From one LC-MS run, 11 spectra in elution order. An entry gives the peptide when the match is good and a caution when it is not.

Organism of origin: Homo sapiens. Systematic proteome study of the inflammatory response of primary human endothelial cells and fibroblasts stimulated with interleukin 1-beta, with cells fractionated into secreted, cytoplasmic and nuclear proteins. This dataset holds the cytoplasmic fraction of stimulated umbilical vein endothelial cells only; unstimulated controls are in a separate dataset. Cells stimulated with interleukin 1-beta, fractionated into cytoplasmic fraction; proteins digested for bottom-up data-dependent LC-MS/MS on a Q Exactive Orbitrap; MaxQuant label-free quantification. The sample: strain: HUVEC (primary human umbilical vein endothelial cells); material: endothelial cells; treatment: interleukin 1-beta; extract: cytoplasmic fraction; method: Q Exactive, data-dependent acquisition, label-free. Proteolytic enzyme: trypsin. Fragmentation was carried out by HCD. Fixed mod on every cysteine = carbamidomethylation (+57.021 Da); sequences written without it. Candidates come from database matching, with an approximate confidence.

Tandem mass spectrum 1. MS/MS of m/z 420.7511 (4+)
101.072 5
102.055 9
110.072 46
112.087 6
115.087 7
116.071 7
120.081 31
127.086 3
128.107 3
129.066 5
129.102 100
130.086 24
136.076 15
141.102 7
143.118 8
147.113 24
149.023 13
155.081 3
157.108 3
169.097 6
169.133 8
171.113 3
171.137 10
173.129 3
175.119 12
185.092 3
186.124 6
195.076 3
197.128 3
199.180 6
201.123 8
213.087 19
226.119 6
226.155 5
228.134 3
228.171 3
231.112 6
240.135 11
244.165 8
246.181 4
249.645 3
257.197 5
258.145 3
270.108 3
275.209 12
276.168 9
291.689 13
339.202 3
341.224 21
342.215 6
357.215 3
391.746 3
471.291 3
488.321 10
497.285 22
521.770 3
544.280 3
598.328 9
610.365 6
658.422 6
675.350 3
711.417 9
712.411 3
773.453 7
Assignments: {"imm(R-NH3)": 112.09, "y1-H2O": 129.10, "y1-NH3": 130.09, "y1": 147.11, "y2-H2O": 257.20, "y2": 275.21, "y4-NH3": 471.29, "y4": 488.32, "b4": 497.29, "b5": 610.37, "y6": 658.42, "y7": 773.45}
First choice: RKPDIVTPN[+0.9840]GLNVKK, probability 99%
Theoretical neutral mass: 1678.9730 Da | Explained intensity: 36% | Backbone bonds with an ion: 7 of 14 | Protein: Glycogen [starch] synthase, muscle (GYS1, P13807)

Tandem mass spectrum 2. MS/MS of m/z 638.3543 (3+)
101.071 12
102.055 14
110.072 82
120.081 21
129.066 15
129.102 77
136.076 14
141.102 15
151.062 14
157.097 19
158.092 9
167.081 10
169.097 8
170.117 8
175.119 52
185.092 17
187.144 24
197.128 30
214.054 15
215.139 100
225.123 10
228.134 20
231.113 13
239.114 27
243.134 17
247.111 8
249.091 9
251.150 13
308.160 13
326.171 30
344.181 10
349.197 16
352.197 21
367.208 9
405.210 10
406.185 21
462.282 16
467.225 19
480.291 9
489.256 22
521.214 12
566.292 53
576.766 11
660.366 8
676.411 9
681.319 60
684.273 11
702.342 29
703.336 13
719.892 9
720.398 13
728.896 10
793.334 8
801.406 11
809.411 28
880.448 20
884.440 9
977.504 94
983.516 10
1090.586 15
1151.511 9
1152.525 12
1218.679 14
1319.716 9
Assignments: {"a1": 102.06, "imm(H)": 110.07, "imm(Y)": 136.08, "int PA-CO": 141.10, "y1-NH3": 158.09, "int PA": 169.10, "y1": 175.12, "a2": 215.14, "b2-H2O": 225.12, "int HT": 239.11, "b2": 243.13, "int IH": 251.15, "b3-H2O": 326.17, "b3": 344.18, "int HTK-H2O": 349.20, "int TIH": 352.20, "int HTK": 367.21, "y6^2+": 405.21, "y3": 467.23, "int IHTK": 480.29, "y8^2+": 489.26, "y4": 566.29, "y11^2+": 660.37, "y5": 681.32, "y12-H2O^2+": 719.89, "y12-H2O^2+ M+1": 720.40, "y12^2+": 728.90, "y6": 809.41, "y7": 880.45, "y8": 977.50, "y9": 1090.59, "y10": 1218.68, "y11": 1319.72}
First choice: EITIHTKLPAKDVYER, probability 99%
Theoretical neutral mass: 1912.0418 Da | Explained intensity: 62% | Backbone bonds with an ion: 13 of 15 | Protein: Podocalyxin (PODXL, O00592)

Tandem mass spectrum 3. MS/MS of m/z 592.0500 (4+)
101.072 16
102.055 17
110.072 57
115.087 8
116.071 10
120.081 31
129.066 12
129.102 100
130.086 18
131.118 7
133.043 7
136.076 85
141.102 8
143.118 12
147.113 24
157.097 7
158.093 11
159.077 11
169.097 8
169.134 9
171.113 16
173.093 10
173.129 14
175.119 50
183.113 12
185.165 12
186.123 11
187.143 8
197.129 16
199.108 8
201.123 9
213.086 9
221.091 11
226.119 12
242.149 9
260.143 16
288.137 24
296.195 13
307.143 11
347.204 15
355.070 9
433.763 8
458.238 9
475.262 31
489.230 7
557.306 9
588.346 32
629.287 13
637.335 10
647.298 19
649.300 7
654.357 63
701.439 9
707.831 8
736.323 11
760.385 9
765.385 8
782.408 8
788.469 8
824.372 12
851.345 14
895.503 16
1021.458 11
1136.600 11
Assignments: {"imm(Q)": 101.07, "imm(H)": 110.07, "imm(Y)": 136.08, "y1-NH3": 158.09, "y1": 175.12, "b2-NH3": 199.11, "y3": 347.20, "y4-NH3": 458.24, "y4": 475.26, "b5": 489.23, "y5": 588.35, "b7-H2O": 629.29, "y11^2+": 637.34, "b7": 647.30, "b15^2+": 707.83, "b8": 760.39, "y7": 788.47, "b17-NH3^2+": 824.37, "y10": 1136.60}
First choice: KSASDASISSGTHGQYSILQTAR, probability 99%
Theoretical neutral mass: 2364.1670 Da | Explained intensity: 38% | Backbone bonds with an ion: 11 of 22 | Protein: Synaptojanin-2 (SYNJ2, O15056)

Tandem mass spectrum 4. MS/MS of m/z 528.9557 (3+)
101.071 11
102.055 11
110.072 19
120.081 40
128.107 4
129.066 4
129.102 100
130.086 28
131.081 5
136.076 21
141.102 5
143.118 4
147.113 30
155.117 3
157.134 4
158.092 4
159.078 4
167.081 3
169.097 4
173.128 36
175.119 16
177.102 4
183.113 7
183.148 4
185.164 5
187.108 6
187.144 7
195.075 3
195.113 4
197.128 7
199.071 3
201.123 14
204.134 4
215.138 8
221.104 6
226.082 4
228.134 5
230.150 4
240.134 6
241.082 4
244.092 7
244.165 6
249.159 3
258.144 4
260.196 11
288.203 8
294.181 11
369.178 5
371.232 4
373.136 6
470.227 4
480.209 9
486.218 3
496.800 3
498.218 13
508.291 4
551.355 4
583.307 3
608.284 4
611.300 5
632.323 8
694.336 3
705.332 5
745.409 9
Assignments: {"imm(Q)": 101.07, "imm(E)": 102.06, "y1-H2O": 129.10, "y1-NH3": 130.09, "y1": 147.11, "b2": 241.08, "y2": 260.20, "b3": 369.18, "y3-H2O": 371.23, "int NEE": 373.14, "a4": 470.23, "b4-H2O": 480.21, "int LNEE": 486.22, "b4": 498.22, "a5": 583.31, "b5": 611.30, "y5": 632.32, "b6-H2O": 694.34, "y6": 745.41}
First choice: [-17.0265]-QEKEITKLNEELK, probability 99%
Theoretical neutral mass: 1583.8407 Da | Explained intensity: 44% | Backbone bonds with an ion: 8 of 12 | Protein: Early endosome antigen 1 (EEA1, Q15075)

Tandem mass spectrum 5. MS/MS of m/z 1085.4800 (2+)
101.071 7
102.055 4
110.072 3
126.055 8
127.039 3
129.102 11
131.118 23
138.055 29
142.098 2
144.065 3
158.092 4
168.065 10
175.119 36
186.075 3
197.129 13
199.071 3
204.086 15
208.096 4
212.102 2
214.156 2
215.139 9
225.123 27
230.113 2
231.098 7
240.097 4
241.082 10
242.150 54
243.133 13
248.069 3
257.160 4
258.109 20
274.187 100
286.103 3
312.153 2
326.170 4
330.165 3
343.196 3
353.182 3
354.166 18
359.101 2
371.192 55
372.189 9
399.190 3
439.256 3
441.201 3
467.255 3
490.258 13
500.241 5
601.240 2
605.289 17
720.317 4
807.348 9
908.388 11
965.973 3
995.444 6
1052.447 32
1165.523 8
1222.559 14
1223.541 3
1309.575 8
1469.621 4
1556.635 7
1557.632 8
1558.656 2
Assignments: {"imm(Q)": 101.07, "imm(E)": 102.06, "y1-NH3": 158.09, "y1": 175.12, "a2": 214.16, "int EL-CO": 215.14, "b2-NH3": 225.12, "int QE-CO": 230.11, "int QE-H2O": 240.10, "b2": 242.15, "int EL": 243.13, "int SC": 248.07, "y2-NH3": 257.16, "int QE": 258.11, "y2": 274.19, "int LES-H2O": 312.15, "int LES": 330.17, "a3": 343.20, "b3-H2O": 353.18, "b3-NH3": 354.17, "b3": 371.19, "y3-NH3": 372.19, "b4-NH3": 467.26, "y4": 490.26, "y5": 605.29, "y6": 720.32, "y7": 807.35, "y8": 908.39, "y9": 995.44, "y10": 1052.45, "y11": 1165.52, "y12": 1222.56, "y13": 1309.58, "y14": 1469.62, "y15": 1556.64, "y15 M+1": 1557.63}
First choice: LQELESCSGLGSTSDDTDVR picked at isotope +1, probability 90%
Theoretical neutral mass: 2167.9539 Da | Explained intensity: 74% | Backbone bonds with an ion: 16 of 19 | Protein: GTPase-activating protein and VPS9 domain-containing protein 1 (GAPVD1, Q14C86)

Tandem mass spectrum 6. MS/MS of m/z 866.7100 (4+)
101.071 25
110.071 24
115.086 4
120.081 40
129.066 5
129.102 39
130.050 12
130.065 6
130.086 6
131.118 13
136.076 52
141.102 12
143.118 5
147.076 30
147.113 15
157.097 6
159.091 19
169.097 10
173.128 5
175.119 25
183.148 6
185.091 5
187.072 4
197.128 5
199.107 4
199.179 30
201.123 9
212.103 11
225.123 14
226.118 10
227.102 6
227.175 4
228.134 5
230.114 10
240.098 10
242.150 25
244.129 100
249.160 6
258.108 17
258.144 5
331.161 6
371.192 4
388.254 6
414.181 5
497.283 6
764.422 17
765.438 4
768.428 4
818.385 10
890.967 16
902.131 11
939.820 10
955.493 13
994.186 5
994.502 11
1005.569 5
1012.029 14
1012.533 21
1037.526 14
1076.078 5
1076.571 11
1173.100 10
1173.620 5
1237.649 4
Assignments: {"imm(Q)": 101.07, "imm(H)": 110.07, "imm(Y)": 136.08, "imm(W)": 159.09, "y1": 175.12, "a2": 199.18, "int TGA-H2O": 212.10, "int GAP": 226.12, "b2": 227.18, "int TGA": 230.11, "int AVS": 258.14, "int LQE": 371.19, "b13-H2O^2+": 768.43, "y17^2+": 890.97, "y18^2+": 955.49, "y19^2+": 1012.03, "y19^2+ M+1": 1012.53, "y20^2+": 1076.08, "y20^2+ M+1": 1076.57, "y23^2+": 1237.65}
First choice: ILQEYITQEGHKLETGAPRPPATVTNAVSWR picked at isotope +1, probability 60%

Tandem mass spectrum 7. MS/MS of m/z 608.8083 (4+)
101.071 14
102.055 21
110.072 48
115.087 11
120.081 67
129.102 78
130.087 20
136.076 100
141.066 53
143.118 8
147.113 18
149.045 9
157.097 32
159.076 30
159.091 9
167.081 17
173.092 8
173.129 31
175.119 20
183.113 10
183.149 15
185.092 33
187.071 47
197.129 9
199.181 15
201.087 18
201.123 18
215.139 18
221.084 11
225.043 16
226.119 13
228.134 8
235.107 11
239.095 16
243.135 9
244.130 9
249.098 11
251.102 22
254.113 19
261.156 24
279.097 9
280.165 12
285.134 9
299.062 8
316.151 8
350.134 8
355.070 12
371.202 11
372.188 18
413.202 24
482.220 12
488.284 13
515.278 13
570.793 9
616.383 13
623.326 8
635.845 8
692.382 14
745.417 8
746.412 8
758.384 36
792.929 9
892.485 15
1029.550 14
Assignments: {"imm(Q)": 101.07, "imm(E)": 102.06, "imm(H)": 110.07, "imm(F)": 120.08, "y1-H2O": 129.10, "y1-NH3": 130.09, "imm(Y)": 136.08, "y1": 147.11, "a2": 159.08, "b2": 187.07, "y2-NH3": 244.13, "y2": 261.16, "int SID": 316.15, "int DYA": 350.13, "y3-H2O": 371.20, "y3-NH3": 372.19, "int PSID": 413.20, "y4": 488.28, "y8^2+": 515.28, "y9-NH3^2+": 570.79, "y5": 616.38, "y10^2+": 635.85, "y11^2+": 692.38, "y6": 745.42, "y7": 892.49, "y8": 1029.55}
First choice: ADSPSIDYAELLQHFEKVQNK, probability 99%
Theoretical neutral mass: 2431.2020 Da | Explained intensity: 52% | Backbone bonds with an ion: 10 of 20 | Protein: Protein VAC14 homolog (VAC14, Q08AM6)

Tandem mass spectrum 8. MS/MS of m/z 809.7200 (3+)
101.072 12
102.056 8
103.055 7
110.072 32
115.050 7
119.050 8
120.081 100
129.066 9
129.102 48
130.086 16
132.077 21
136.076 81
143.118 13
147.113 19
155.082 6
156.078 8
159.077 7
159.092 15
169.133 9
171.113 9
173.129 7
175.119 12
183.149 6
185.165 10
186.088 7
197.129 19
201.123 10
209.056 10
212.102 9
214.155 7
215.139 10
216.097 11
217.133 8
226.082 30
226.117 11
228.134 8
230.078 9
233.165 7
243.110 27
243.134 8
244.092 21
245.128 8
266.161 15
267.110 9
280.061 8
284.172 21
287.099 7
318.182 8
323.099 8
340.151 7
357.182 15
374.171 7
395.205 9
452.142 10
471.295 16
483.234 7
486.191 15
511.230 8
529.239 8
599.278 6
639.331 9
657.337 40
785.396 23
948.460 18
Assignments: {"imm(Q)": 101.07, "imm(E)": 102.06, "imm(H)": 110.07, "imm(F)": 120.08, "int GA": 129.07, "y1-H2O": 129.10, "y1-NH3": 130.09, "imm(Y)": 136.08, "int GL-CO": 143.12, "y1": 147.11, "int GL": 171.11, "int EI-CO": 215.14, "int NE-CO": 216.10, "int PF-CO": 217.13, "b2-NH3": 226.08, "int GAP": 226.12, "int LN": 228.13, "int ND": 230.08, "b2": 243.11, "int EI": 243.13, "int NE": 244.09, "int PF": 245.13, "y2-H2O": 266.16, "int EH": 267.11, "y2": 284.17, "int NDG": 287.10, "int IFG": 318.18, "int PFE": 374.17, "y3-H2O": 395.21, "b4": 486.19, "int PFEH": 511.23, "b5": 599.28, "y5-H2O": 639.33, "y5": 657.34, "y7": 785.40, "y8": 948.46}
First choice: NQNEIIFGLNDGYYGAPFEHK picked at isotope +1, probability 90%
Theoretical neutral mass: 2425.1339 Da | Explained intensity: 72% | Backbone bonds with an ion: 8 of 20 | Protein: UV radiation resistance-associated gene protein (UVRAG, Q9P2Y5)

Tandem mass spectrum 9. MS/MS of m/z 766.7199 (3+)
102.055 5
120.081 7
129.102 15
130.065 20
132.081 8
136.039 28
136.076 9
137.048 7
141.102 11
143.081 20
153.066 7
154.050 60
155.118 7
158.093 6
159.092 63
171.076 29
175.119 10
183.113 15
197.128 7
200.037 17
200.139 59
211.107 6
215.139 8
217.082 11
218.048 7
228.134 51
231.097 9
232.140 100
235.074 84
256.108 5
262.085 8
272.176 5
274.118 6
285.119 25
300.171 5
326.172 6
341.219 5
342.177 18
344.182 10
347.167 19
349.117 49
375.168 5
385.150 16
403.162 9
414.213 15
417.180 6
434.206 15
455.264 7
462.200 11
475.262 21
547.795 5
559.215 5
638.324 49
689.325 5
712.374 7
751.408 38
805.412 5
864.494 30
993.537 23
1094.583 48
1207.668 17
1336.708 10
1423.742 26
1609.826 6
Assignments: {"imm(E)": 102.06, "imm(Y)": 136.08, "y1-NH3": 158.09, "imm(W)": 159.09, "b2-CH4SO": 171.08, "y1": 175.12, "int IT-H2O": 197.13, "int NI-CO": 200.14, "int IT": 215.14, "int SE": 217.08, "int NI": 228.13, "int TE": 231.10, "y2": 232.14, "b2": 235.07, "int WS-H2O": 256.11, "int M[+15.9949]N": 262.09, "int LW-CO": 272.18, "int WS": 274.12, "b3-CH4SO": 285.12, "int LW": 300.17, "int EIT-H2O": 326.17, "int INL": 341.22, "int NIN": 342.18, "int EIT": 344.18, "y3": 347.17, "b3": 349.12, "int M[+15.9949]NI": 375.17, "int WSE-H2O": 385.15, "int WSE": 403.16, "int NLW": 414.21, "a4": 434.21, "int NINL": 455.26, "b4": 462.20, "y4": 475.26, "y9^2+": 547.80, "b5-NH3": 559.22, "y5": 638.32, "b6": 689.33, "y12^2+": 712.37, "y6": 751.41, "y13^2+": 805.41, "y7": 864.49, "y8": 993.54, "y9": 1094.58, "y10": 1207.67, "y11": 1336.71, "y12": 1423.74, "y13": 1609.83}
First choice: SM[+15.9949]NINLWSEITELLYKDGR, probability 99%
Theoretical neutral mass: 2297.1362 Da | Explained intensity: 80% | Backbone bonds with an ion: 16 of 18 | Protein: Leucine-rich PPR motif-containing protein, mitochondrial (LRPPRC, P42704)

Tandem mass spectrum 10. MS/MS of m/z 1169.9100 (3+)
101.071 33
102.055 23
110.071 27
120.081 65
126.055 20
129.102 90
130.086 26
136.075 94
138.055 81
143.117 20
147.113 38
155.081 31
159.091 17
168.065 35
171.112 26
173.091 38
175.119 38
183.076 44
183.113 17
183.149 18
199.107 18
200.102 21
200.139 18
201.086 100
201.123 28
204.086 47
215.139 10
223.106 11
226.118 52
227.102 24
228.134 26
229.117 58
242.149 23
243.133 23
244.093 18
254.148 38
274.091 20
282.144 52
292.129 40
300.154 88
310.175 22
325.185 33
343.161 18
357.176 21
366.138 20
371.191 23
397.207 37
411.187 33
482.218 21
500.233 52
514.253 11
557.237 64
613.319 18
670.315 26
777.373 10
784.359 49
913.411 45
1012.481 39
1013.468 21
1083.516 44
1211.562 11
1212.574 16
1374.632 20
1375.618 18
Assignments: {"imm(Q)": 101.07, "a1": 102.06, "y1-H2O": 129.10, "y1-NH3": 130.09, "imm(Y)": 136.08, "int AV-CO": 143.12, "y1": 147.11, "int AV": 171.11, "a2": 173.09, "b2-H2O": 183.08, "int SI-H2O": 183.11, "y3^2+": 199.11, "int QA": 200.10, "int NL-CO": 200.14, "b2": 201.09, "int SI": 201.12, "int LE-CO": 215.14, "int NL": 228.13, "int VE": 229.12, "int IQ": 242.15, "int LE": 243.13, "int EN": 244.09, "b3-H2O": 282.14, "int YQ": 292.13, "b3": 300.15, "y2": 310.18, "int VEN": 343.16, "int NLE": 357.18, "int AVEA": 371.19, "y3": 397.21, "b4-H2O": 411.19, "b5-H2O": 482.22, "b5": 500.23, "y4": 557.24, "b6": 613.32, "y5": 670.32, "y6": 784.36, "y7": 913.41, "y8": 1012.48, "y9": 1083.52, "y10": 1211.56, "y10 M+1": 1212.57, "y11": 1374.63}
First choice: EAVEAIQNSTSIKYNLEELYQAVENLCSYK picked at isotope +1, probability 85%
Theoretical neutral mass: 3505.6923 Da | Explained intensity: 71% | Backbone bonds with an ion: 15 of 29 | Protein: Cullin-4B (CUL4B, Q13620)

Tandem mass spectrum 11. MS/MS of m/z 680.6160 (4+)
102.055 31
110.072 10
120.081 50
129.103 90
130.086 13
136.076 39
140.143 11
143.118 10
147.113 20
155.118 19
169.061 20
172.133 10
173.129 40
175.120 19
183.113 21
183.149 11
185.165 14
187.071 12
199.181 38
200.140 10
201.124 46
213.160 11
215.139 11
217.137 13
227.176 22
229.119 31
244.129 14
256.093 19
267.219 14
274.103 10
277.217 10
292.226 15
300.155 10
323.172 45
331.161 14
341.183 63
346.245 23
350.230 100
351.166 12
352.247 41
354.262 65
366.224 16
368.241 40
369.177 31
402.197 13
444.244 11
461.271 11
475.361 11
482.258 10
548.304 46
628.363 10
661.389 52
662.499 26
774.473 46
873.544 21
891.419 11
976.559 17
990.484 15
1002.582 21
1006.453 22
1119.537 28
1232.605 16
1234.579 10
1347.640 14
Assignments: {"a1": 102.06, "y1-H2O": 129.10, "y1-NH3": 130.09, "imm(Y)": 136.08, "y1": 147.11, "b2-H2O": 169.06, "b2": 187.07, "y2-H2O": 200.14, "y2-NH3": 201.12, "b3-H2O": 256.09, "b3": 274.10, "int LDA": 300.16, "int SDK": 331.16, "y3": 346.25, "b4-H2O": 369.18, "int SDKA": 402.20, "y4-NH3": 444.24, "y4": 461.27, "b5-H2O": 482.26, "y5": 548.30, "y6": 661.39, "y7": 774.47, "y8": 873.54, "y9": 1002.58}
First choice: EGSIILDAIREYEEVEVLLSDKAK, probability 90%
Theoretical neutral mass: 2718.4327 Da | Explained intensity: 39% | Backbone bonds with an ion: 10 of 23 | Protein: ER degradation-enhancing alpha-mannosidase-like protein 3 (EDEM3, Q9BZQ6)